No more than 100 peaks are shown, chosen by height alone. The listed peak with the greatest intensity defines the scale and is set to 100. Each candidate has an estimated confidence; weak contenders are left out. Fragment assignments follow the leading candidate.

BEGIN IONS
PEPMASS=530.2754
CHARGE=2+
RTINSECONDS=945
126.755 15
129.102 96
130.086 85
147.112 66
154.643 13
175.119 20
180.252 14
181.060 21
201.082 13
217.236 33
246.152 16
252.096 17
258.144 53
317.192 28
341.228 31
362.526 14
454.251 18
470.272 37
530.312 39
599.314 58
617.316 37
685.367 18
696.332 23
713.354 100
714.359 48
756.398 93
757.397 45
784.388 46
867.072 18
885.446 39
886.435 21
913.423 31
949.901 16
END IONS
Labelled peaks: 129.10 y1-H2O; 130.09 y1-NH3; 147.11 y1; 258.14 y2-H2O; 341.23 b3; 470.27 b4; 599.31 b5; 696.33 b6-NH3; 713.35 b6; 714.36 b6 isotope; 756.40 a7; 757.40 a7 isotope; 784.39 b7; 913.42 b8
ID: RLAEENAEK
P(correct): 0.99
Alternative assignments: none close
Modified residues: none
Chemical formula: C43H74N14O17
Calculated monoisotopic mass: 1058.5356 Da
Mass error: +0.6 ppm
Explained intensity: 66%
Bond coverage: 6 of 8
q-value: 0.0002
From protein: Translation initiation factor IF-2 (infB, B4F2B9)
Observed mass: 1058.536 Da
Order taken from the database: R1-A3

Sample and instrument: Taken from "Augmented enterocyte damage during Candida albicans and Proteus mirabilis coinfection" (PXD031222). Species listed for the study: Candida albicans and Proteus mirabilis HI4320. The sample: strain: HI4320; medium: KBM cell culture medium; treatment: none (unconditioned medium); time: 5 h. The digest was prepared with trypsin. For these measurements the instrument was Q Exactive HF.